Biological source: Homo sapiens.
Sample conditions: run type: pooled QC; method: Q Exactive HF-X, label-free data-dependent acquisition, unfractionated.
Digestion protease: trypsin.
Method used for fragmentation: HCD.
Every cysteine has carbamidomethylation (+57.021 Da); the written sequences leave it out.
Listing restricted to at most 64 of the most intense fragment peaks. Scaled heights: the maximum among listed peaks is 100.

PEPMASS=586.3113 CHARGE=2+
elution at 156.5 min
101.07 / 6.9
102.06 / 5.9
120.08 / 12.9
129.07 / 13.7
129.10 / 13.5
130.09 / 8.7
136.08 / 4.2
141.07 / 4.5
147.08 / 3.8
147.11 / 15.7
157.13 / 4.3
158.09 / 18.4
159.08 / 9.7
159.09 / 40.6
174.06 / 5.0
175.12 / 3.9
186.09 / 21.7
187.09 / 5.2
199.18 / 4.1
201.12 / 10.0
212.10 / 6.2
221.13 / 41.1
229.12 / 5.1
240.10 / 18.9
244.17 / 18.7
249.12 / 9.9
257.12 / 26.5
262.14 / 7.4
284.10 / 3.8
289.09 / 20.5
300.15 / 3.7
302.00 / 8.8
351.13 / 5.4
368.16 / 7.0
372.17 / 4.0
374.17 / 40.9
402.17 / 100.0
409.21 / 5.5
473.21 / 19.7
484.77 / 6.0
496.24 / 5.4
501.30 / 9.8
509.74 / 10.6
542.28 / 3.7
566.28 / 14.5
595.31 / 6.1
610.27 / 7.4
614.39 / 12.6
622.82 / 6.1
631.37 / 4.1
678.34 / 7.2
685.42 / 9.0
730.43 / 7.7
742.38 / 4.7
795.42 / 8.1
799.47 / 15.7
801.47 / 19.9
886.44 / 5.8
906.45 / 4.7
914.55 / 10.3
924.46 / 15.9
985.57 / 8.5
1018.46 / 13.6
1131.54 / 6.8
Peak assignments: 147.11 y1; 244.17 y2; 501.30 y5; 614.39 y6; 685.42 y7; 799.47 y8; 129.10 y1-H2O; 130.09 y1-NH3; 484.77 y9-NH3++; 159.08 a2; 159.09 immonium W
Candidate peptides:
  DAWNALGSLPK (0.99)
Mods: none
Molecular formula: C53H82N14O16
Calculated mass: 1170.6033 Da
Precursor mass error: +4.0 ppm
Matched intensity: 20%
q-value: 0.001
Organism: Homo sapiens
Observed mass: 1170.608 Da
Order taken from the database: D1-W3, G7-L9